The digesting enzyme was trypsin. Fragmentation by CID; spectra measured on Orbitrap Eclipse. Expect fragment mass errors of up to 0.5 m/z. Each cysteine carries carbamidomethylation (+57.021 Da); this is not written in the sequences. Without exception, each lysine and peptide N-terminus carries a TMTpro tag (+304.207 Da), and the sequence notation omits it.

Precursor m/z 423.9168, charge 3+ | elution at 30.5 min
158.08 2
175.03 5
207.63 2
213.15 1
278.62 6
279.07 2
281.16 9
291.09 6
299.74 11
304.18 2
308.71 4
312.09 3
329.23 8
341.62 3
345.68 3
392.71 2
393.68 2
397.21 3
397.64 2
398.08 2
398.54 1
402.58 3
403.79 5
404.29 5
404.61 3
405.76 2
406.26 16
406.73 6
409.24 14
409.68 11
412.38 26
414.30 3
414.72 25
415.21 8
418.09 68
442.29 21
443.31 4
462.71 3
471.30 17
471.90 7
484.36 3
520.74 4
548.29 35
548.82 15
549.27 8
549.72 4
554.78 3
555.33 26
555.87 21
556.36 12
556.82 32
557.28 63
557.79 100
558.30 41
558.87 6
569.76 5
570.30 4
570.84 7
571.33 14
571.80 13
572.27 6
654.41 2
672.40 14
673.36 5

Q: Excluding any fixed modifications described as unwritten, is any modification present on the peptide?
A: Nope.

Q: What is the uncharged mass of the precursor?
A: 1268.729 Da, the result of (m/z minus 1.00728) times 3.

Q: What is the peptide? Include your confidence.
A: HRTELPGR [99%]

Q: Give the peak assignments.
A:
- 418.09: parent-18^3+
- 548.29: b7^2+
- 414.72: y7^2+ or b4^2+
- 442.29: y4 or b1
- 471.30: b5^2+
- 672.40: y6
- 571.33: y5
- 299.74: b2^2+
- 329.23: y3
- 673.36: y6 isotope
- 414.30: a1
- 158.08: y1-17

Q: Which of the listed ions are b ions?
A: b2, b5 and b7.

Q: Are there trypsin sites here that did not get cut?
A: It contains 1, located after R2.